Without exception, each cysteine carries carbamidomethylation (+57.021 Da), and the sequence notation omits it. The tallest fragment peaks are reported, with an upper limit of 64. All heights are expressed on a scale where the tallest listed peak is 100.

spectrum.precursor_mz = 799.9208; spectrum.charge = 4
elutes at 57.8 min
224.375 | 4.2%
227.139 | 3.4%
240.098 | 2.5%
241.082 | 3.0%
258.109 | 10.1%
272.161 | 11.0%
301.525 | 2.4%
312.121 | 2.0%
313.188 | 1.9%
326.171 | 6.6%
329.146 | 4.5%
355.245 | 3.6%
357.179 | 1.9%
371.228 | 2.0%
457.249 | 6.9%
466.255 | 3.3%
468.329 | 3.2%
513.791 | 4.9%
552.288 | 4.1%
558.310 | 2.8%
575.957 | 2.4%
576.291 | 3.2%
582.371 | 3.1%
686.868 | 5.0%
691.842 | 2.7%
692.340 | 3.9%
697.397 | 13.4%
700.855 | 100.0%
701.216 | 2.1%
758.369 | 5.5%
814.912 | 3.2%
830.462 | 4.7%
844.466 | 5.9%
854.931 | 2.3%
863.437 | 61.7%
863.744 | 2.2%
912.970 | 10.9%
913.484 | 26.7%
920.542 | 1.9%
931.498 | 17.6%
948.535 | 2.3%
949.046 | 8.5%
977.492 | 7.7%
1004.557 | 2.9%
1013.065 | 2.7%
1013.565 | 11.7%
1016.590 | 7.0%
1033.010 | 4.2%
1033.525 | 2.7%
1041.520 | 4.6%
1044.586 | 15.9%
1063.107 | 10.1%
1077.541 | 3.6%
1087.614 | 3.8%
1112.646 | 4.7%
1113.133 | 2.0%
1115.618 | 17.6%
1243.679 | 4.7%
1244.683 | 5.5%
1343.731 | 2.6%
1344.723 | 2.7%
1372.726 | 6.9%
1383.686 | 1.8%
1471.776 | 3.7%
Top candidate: RVVLNDFSLAQEVPLDPAEAQAGFNPSRR (confidence 0.99)
Modifications: none
Formula: C140H222N42O44
Calculated monoisotopic mass: 3195.6425 Da
Share of listed intensity explained: 83%
Bond coverage: 15 of 28
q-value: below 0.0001
Neutral mass: 3195.654 Da
Annotation:
- internal QE-H2O, 240.098
- internal QE, 258.109
- internal SLA, 272.161
- internal LAQ, 313.188
- internal EVP, 326.171
- internal AQE, 329.146
- b3, 355.245
- internal QEV, 357.179
- b8-H2O++, 457.249
- b8++, 466.255
- b4, 468.329
- b9-H2O++, 513.791
- y10++, 552.288
- b10++, 558.310
- y16+++, 575.957
- y16+++ 13C, 576.291
- b5, 582.371
- b12++, 686.868
- y13-H2O++, 691.842
- y13-NH3++, 692.340
- b6, 697.397
- y13++, 700.855
- y14++, 758.369
- y15++, 814.912
- b7, 844.466
- y16++, 863.437
- y17++, 912.970
- b8-H2O, 913.484
- b8, 931.498
- y18++, 977.492
- a9, 1016.590
- y19-NH3++, 1033.010
- y19++, 1041.520
- b9, 1044.586
- b10, 1115.618
- b11, 1243.679
- b11 13C, 1244.683
- a12, 1344.723
- b12, 1372.726
- y13-NH3, 1383.686
- b13, 1471.776

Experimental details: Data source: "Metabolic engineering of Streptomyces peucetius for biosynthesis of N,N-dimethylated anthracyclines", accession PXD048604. The sample was sourced from Streptomyces peucetius subsp. caesius. Protein digestion was performed with trypsin. For these measurements the instrument was Q Exactive HF and fragmentation was done by HCD.